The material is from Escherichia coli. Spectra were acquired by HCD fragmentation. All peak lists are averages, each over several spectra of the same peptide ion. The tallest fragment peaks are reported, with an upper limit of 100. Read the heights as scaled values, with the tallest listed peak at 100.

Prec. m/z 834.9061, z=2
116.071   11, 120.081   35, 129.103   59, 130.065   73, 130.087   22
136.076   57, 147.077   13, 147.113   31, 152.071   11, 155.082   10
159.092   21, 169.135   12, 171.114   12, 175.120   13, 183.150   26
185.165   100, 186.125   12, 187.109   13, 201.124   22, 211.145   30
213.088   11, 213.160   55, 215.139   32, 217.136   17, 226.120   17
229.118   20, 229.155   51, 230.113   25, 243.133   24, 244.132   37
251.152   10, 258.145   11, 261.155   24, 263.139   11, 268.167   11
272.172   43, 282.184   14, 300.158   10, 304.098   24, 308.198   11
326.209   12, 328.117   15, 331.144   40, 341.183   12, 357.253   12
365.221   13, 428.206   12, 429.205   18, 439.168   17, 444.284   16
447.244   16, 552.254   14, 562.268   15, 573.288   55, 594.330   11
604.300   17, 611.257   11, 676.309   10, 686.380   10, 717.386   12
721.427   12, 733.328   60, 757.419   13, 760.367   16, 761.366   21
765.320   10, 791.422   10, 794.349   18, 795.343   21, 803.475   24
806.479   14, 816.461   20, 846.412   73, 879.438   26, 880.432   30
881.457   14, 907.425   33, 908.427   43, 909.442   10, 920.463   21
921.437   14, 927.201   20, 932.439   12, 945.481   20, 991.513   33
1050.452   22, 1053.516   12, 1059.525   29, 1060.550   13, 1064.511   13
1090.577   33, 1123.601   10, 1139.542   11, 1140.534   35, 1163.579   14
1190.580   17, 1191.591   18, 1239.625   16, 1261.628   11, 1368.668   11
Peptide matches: {"VL[+15.9949]Y[+15.9949]AMNVLGNDWNK": "99%"}
Formula: C74H113N19O23S
Theoretical neutral mass: 1667.7977 Da
Bond coverage: 11 of 13
Order not fixed by the main ion series: V1-L2, Y3-A4
Peak annotations: 129.103 y(1)-H2O | 130.087 y(1)-NH3 | 136.076 immonium Y | 147.113 y(1) | 159.092 immonium W | 211.145 b(2)-H2O | 229.155 b(2) | 244.132 y(2)-NH3 | 261.155 y(2) | 447.244 y(3) | 562.268 y(4) | 676.309 y(5) | 733.328 y(6) | 846.412 y(7) | 945.481 y(8) | 1059.525 y(9) | 1190.580 y(10) | 1191.591 y(10) M+1